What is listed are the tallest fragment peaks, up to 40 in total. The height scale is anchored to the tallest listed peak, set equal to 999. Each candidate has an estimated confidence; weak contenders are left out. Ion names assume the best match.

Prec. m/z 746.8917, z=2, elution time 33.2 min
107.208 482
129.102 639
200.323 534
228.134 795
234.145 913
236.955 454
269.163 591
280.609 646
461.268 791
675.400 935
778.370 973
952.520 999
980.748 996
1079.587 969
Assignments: 234.145 y(2) +SK; 461.268 y(4) +QV; 675.400 y(6) +TI; 952.520 y(8) +NY; 228.134 b(2) +IN; 129.102 y(1)-H2O
Best hit: INGQQNYTIQVSK, probable
Modified residues: none | Chemical formula: C64H105N19O22 | Error: +0.5 ppm | Protein: Uncharacterized protein (GSPATT00020163001, A0DTW3) | Organism: Paramecium tetraurelia | Observed mass: 1491.769 Da

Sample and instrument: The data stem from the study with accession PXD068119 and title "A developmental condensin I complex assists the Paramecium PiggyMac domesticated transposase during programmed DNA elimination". Sample organism: Paramecium tetraurelia. Digestion: trypsin. Instrument used: timsTOF Pro 2.